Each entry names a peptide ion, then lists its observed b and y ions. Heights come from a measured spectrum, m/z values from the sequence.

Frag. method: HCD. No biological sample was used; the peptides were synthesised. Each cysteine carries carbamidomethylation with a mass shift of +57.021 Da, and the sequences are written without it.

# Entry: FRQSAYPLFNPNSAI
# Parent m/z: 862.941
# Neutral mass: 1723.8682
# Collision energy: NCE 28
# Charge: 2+
#m/z (Th) | Height | annotation
132.1019 | 3 | y1
203.1390 | 3 | y2
290.1711 | 2 | y3
304.1768 | 3 | b2
404.2140 | 1 | y4
425.7140 | 3 | b7++
432.2354 | 1 | b3
482.2560 | 2 | b8++
501.2667 | 65 | y5
519.2674 | 2 | b4
555.7902 | 5 | b9++
590.3045 | 17 | b5
612.8116 | 9 | b10++
615.3097 | 21 | y6
661.3380 | 7 | b11++
718.3595 | 4 | b12++
753.3679 | 96 | b6
761.8755 | 16 | b13++
762.3781 | 11 | y7
797.3940 | 6 | b14++
850.4206 | 3 | b7
963.5047 | 24 | b8
972.5149 | 31 | y9
1110.5731 | 54 | b9
1135.5782 | 5 | y10
1224.6160 | 100 | b10
1435.7117 | 5 | b12
END

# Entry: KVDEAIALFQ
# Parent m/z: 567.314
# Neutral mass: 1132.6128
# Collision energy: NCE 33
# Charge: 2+
#m/z (Th) | Height | annotation
147.0764 | 72 | y1
228.1707 | 2 | b2
294.1448 | 23 | y2
328.6843 | 4 | b6++
343.1976 | 5 | b3
364.2029 | 12 | b7++
420.7449 | 3 | b8++
472.2402 | 3 | b4
543.2773 | 9 | b5
656.3614 | 27 | b6
727.3985 | 74 | b7
840.4825 | 100 | b8
987.5510 | 23 | b9
END

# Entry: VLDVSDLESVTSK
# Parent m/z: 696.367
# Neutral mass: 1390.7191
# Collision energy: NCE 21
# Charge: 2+
#m/z (Th) | Height | annotation
147.1128 | 2 | y1
213.1598 | 64 | b2
234.1448 | 7 | y2
328.1867 | 62 | b3
335.1925 | 19 | y3
427.2551 | 32 | b4
434.2609 | 5 | y4
483.2429 | 1 | y9++
514.2871 | 10 | b5
521.2930 | 16 | y5
532.7772 | 2 | y10++
590.2906 | 6 | y11++
629.3141 | 7 | b6
646.8326 | 12 | y12++
650.3356 | 19 | y6
742.3981 | 7 | b7
763.4196 | 12 | y7
871.4407 | 7 | b8
878.4465 | 27 | y8
958.4728 | 2 | b9
965.4786 | 94 | y9
1057.5411 | 2 | b10
1064.5470 | 27 | y10
1158.5889 | 2 | b11
1179.5740 | 100 | y11
1245.6208 | 1 | b12
1292.6580 | 5 | y12
END

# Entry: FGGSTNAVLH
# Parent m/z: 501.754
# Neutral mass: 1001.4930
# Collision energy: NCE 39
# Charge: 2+
#m/z (Th) | Height | annotation
156.0768 | 100 | y1
205.0972 | 47 | b2
262.1186 | 14 | b3
269.1608 | 65 | y2
277.1583 | 1 | y5++
327.6821 | 1 | y6++
349.1506 | 1 | b4
368.2292 | 14 | y3
428.2196 | 2 | y9++
439.2664 | 10 | y4
553.3093 | 7 | y5
635.2784 | 1 | b7
654.3569 | 5 | y6
741.3890 | 2 | y7
798.4105 | 4 | y8
855.4319 | 10 | y9
END

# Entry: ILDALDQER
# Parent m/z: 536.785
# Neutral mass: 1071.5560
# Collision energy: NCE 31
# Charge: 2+
#m/z (Th) | Height | annotation
175.1190 | 6 | y1
227.1754 | 21 | b2
304.1616 | 2 | y2
330.6692 | 1 | y5++
342.2024 | 13 | b3
366.1878 | 1 | y6++
413.2395 | 5 | b4
432.2201 | 16 | y3
480.2433 | 1 | y8++
526.3235 | 1 | b5
547.2471 | 19 | y4
660.3311 | 18 | y5
731.3682 | 27 | y6
846.3952 | 100 | y7
959.4792 | 21 | y8
END

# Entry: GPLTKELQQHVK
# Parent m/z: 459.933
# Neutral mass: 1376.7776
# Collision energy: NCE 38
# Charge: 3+
#m/z (Th) | Height | annotation
147.1128 | 70 | y1
155.0815 | 100 | b2
246.1812 | 22 | y2
369.2133 | 11 | b4
383.2401 | 25 | y3
505.2931 | 36 | y8++
511.2987 | 9 | y4
555.8170 | 38 | y9++
612.3589 | 20 | y10++
626.3508 | 11 | b6
639.3573 | 20 | y5
752.4413 | 29 | y6
881.4839 | 56 | y7
1009.5789 | 14 | y8
END

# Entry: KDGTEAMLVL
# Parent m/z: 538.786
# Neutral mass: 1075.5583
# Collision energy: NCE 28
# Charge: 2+
#m/z (Th) | Height | annotation
132.1019 | 42 | y1
231.1703 | 25 | y2
367.1629 | 6 | b7++
423.7049 | 3 | b8++
733.3185 | 32 | b7
846.4026 | 100 | b8
945.4710 | 31 | b9
END

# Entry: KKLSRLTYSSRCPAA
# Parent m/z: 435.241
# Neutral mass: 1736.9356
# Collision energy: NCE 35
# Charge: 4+
#m/z (Th) | Height | annotation
129.1022 | 31 | b2++
161.0921 | 1 | y2
257.1972 | 3 | b2
258.1448 | 1 | y3
276.5202 | 1 | b7+++
307.2108 | 1 | b5++
330.8747 | 1 | b8+++
359.8853 | 1 | b9+++
363.7529 | 1 | b6++
370.2813 | 1 | b3
414.2767 | 6 | b7++
440.9297 | 21 | b11+++
494.2733 | 100 | b12+++
495.8084 | 8 | b8++
526.6242 | 5 | b13+++
539.3244 | 1 | b9++
550.3032 | 8 | b14+++
574.2766 | 1 | y5
582.8404 | 1 | b10++
660.8909 | 5 | b11++
740.9063 | 2 | b12++
END

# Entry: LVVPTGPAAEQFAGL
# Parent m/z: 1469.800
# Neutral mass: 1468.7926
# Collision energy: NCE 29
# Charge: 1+
#m/z (Th) | Height | annotation
189.1234 | 1 | y2
213.1598 | 4 | b2
260.1605 | 1 | y3
312.2282 | 2 | b3
407.2289 | 2 | y4
409.2809 | 1 | b4
510.3286 | 1 | b5
535.2875 | 4 | y5
567.3501 | 5 | b6
664.3301 | 2 | y6
806.4771 | 13 | b9
903.4570 | 19 | y9
935.5197 | 11 | b10
960.4785 | 20 | y10
1061.5262 | 3 | y11
1063.5782 | 10 | b11
1158.5790 | 100 | y12
1210.6466 | 11 | b12
1257.6473 | 17 | y13
1281.6837 | 9 | b13
1338.7052 | 3 | b14
END

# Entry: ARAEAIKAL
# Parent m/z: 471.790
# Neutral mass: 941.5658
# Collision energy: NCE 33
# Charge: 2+
#m/z (Th) | Height | annotation
132.1019 | 15 | y1
203.1390 | 22 | y2
228.1455 | 2 | b2
250.1348 | 1 | b5++
299.1826 | 1 | b3
306.6768 | 1 | b6++
331.2340 | 11 | y3
370.7243 | 2 | b7++
406.2429 | 68 | b8++
428.2252 | 11 | b4
444.3181 | 1 | y4
499.2623 | 49 | b5
515.3552 | 1 | y5
612.3464 | 100 | b6
715.4349 | 1 | y7
740.4413 | 43 | b7
811.4785 | 2 | b8
END

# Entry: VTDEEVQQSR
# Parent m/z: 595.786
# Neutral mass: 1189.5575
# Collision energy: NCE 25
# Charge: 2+
#m/z (Th) | Height | annotation
175.1190 | 8 | y1
201.1234 | 70 | b2
262.1510 | 25 | y2
309.1719 | 1 | y5++
316.1503 | 14 | b3
373.6932 | 1 | y6++
390.2096 | 33 | y3
438.2145 | 3 | y7++
445.1929 | 19 | b4
495.7280 | 12 | y8++
518.2681 | 75 | y4
546.2518 | 39 | y9++
574.2355 | 33 | b5
617.3365 | 58 | y5
673.3039 | 17 | b6
746.3792 | 43 | y6
801.3625 | 7 | b7
875.4218 | 27 | y7
929.4211 | 5 | b8
990.4487 | 100 | y8
1016.4531 | 2 | b9
1091.4963 | 22 | y9
END

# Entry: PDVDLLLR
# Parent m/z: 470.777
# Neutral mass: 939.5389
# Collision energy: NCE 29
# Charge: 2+
#m/z (Th) | Height | annotation
175.1190 | 12 | y1
213.0870 | 69 | b2
288.2030 | 7 | y2
312.1554 | 10 | b3
401.2871 | 13 | y3
427.1823 | 12 | b4
514.3712 | 36 | y4
540.2664 | 3 | b5
629.3981 | 53 | y5
653.3505 | 2 | b6
728.4665 | 70 | y6
766.4345 | 1 | b7
843.4935 | 100 | y7
END

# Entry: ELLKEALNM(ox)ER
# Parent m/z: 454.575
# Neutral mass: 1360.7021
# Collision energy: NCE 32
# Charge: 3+
#m/z (Th) | Height | annotation
175.1190 | 30 | y1
226.1021 | 1 | y3++
243.1339 | 8 | b2
283.1236 | 6 | y4++
304.1616 | 29 | y2
339.6656 | 3 | y5++
356.2180 | 1 | b3
451.1969 | 38 | y3
484.3130 | 2 | b4
503.7529 | 22 | y8++
560.2950 | 11 | y9++
565.2399 | 100 | y4
613.3555 | 3 | b5
616.8370 | 1 | y10++
678.3239 | 12 | y5
684.3926 | 10 | b6
749.3610 | 16 | y6
878.4036 | 27 | y7
END